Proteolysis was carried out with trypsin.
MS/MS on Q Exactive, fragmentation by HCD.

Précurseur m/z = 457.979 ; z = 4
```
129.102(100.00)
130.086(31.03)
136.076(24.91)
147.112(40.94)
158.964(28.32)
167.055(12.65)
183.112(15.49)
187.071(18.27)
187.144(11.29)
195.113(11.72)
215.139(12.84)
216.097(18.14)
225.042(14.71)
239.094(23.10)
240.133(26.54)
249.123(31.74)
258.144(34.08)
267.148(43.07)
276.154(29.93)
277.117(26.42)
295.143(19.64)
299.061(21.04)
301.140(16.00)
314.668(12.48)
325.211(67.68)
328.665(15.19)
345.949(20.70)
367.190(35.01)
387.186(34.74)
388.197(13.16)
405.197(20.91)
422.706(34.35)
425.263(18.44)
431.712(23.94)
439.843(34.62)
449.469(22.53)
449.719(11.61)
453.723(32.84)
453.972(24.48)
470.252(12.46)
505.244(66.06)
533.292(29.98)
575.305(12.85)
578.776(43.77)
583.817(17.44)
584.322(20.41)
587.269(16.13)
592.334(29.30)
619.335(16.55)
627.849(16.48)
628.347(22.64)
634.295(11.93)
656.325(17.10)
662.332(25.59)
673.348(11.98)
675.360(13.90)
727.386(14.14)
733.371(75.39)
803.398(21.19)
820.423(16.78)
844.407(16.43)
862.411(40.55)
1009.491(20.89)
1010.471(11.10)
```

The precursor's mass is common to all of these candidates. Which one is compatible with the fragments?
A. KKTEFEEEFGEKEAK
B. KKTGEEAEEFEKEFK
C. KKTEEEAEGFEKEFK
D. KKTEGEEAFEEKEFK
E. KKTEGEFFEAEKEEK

Candidate E.

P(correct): 99%
Fragment annotation:
- 129.102: b2++
- 733.371: y6
- 505.244: y8++
- 578.776: y9++
- 267.148: y4++
- 147.112: y1
- 862.411: y7
- 367.190: y6++
- 387.186: y3-H2O
- 422.706: y7-H2O++
- 258.144: y2-H2O
- 453.723: precursor-NH3++++
- 249.123: int. EF-CO
- 130.086: y1-NH3
- 533.292: y4
- 276.154: y2
- 277.117: int. EF
- 662.332: y5
- 453.972: precursor-NH3++++ isotope
- 431.712: y7++
- 803.398: b7-NH3
- 405.197: y3
- 1009.491: y8
- 295.143: int. FF
- 187.071: int. EG
- 656.325: b6-NH3
- 820.423: b7
- 844.407: y7-H2O
- 328.665: b6-NH3++
- 470.252: b4-NH3
- 673.348: b6
- 634.295: y10-H2O++